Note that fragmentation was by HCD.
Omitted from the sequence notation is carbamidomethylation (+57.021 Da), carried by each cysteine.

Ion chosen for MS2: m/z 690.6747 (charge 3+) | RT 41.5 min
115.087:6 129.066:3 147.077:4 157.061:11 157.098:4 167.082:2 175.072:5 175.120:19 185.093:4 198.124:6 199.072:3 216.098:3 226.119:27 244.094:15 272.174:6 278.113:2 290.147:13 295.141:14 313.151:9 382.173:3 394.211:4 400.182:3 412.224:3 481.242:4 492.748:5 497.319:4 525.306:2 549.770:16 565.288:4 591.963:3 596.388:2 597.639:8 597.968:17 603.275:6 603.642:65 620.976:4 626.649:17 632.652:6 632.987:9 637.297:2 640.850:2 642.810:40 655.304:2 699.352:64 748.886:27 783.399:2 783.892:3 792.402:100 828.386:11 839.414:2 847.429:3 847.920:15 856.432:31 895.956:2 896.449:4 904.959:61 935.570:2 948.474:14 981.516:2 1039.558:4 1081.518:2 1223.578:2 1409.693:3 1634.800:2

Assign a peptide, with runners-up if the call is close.
1) SSSPQSVLWNRPQPSEDR (99%)

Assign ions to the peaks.
175.120 → y1 +R
290.147 → y2 +D
603.275 → y5 +PSE
828.386 → y7 +PQ
492.748 → y8++ +R
549.770 → y9++ +N
642.810 → y10++ +W
699.352 → y11++ +L
748.886 → y12++ +V
792.402 → y13++ +S
856.432 → y14++ +Q
904.959 → y15++ +P
603.642 → y15+++
948.474 → y16++ +S
632.652 → y16+++
175.072 → b2 +SS
783.399 → y13-H2O++
783.892 → y13-NH3++
847.429 → y14-H2O++
847.920 → y14-NH3++
895.956 → y15-H2O++
896.449 → y15-NH3++
157.061 → b2-H2O
244.094 → b3-H2O
655.304 → b7-H2O
1634.800 → b15-NH3
147.077 → a2
157.098 → internal SP-CO
167.082 → internal SP-H2O
185.093 → internal SP
198.124 → internal PQ-CO
216.098 → internal QS
226.119 → internal PQ
295.141 → internal SPQ-H2O
313.151 → internal SPQ
400.182 → internal SSPQ
525.306 → internal PQSVL
632.987 → y16+++ iso1